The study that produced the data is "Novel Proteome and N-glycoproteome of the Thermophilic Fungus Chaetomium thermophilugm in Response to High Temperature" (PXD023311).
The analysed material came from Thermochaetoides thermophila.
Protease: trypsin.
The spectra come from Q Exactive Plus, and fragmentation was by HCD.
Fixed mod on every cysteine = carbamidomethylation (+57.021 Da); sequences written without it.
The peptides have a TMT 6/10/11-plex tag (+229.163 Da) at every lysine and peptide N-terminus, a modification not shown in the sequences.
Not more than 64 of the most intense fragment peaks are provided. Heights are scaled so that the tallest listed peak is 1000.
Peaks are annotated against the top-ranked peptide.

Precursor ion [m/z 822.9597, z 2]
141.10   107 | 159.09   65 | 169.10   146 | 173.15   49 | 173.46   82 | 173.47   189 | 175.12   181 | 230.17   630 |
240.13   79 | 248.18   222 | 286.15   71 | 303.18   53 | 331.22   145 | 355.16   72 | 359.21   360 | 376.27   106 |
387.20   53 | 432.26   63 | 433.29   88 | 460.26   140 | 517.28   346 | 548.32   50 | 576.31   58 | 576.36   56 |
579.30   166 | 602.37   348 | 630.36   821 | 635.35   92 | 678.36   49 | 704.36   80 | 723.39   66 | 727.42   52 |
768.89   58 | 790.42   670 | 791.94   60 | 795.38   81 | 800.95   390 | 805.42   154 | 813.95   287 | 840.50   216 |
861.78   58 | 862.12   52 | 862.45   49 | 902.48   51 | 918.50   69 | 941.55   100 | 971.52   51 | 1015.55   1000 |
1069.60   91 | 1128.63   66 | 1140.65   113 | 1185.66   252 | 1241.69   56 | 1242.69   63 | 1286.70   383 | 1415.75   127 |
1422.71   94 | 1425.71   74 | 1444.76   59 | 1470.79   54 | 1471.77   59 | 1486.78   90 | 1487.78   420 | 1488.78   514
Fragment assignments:
y1 +R: 175.12
y2 +Q: 303.18
y5 +ATT: 576.31
y6 +Q: 704.36
y7 +T: 805.42
y8 +L: 918.50
y9 +P: 1015.55
y10 +L: 1128.63
y11 +G: 1185.66
y12 +T: 1286.70
b1 +E: 359.21
b2 +T: 460.26
b3 +G: 517.28
b4 +L: 630.36
b5 +P: 727.42
b6 +L: 840.50
b7 +T: 941.55
b8 +Q: 1069.60
b9 +A: 1140.65
b10 +T: 1241.69
b12 +TQ: 1470.79
y2-NH3: 286.15
y3-NH3: 387.20
a1: 331.22
a2: 432.26
a4: 602.37
parent-H2O 2+: 813.95
intact tag: 230.17
b10 13C: 1242.69
Top candidate: ETGLPLTQATTQR [very high]
PTMs: only the fixed ones | Monoisotopic mass: 1643.9045 Da | Intensity explained: 58% | Backbone bonds with an ion: 12 of 12 | Organism: Chaetomium thermophilum